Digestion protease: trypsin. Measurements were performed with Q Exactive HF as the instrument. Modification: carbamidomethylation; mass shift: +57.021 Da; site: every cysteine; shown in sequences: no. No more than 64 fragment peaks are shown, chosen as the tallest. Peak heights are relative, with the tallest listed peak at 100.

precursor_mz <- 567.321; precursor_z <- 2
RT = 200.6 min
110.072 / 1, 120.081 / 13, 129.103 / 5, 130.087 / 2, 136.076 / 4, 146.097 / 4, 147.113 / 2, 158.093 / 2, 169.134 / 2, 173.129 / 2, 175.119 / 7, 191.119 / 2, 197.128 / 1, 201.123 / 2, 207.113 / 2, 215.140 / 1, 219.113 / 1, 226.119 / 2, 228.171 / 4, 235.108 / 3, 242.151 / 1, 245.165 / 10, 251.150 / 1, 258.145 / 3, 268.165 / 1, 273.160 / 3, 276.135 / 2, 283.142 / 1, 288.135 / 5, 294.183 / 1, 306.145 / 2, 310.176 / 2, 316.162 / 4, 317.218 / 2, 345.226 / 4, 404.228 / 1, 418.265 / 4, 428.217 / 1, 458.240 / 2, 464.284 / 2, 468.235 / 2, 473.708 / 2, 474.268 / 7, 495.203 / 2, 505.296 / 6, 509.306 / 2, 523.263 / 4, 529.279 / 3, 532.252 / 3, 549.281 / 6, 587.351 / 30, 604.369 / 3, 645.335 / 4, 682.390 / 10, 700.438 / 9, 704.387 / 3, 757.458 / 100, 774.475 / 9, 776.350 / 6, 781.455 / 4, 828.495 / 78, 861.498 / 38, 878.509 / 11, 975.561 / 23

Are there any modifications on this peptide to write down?
None.

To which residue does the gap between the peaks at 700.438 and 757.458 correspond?
The difference is 57.020, which corresponds to glycine (G), residue mass 57.021.

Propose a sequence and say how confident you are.
ASFAGLLEAVR
P(correct): 99%

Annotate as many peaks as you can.
175.119 = y1+ | 345.226 = y3+ | 474.268 = y4+ | 587.351 = y5+ | 294.183 = y5++ | 700.438 = y6+ | 757.458 = y7+ | 828.495 = y8+ | 975.561 = y9+ | 306.145 = b3+ | 158.093 = y1-NH3+ | 288.135 = b3-H2O+ | 529.279 = b6-H2O+ | 191.119 = int(FA-CO) | 207.113 = int(SF-CO) | 219.113 = int(FA) | 235.108 = int(SF) | 242.151 = int(AGL) | 276.135 = int(FAG) | 120.081 = Imm-F

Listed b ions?
b3.

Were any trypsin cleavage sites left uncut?
Zero missed sites.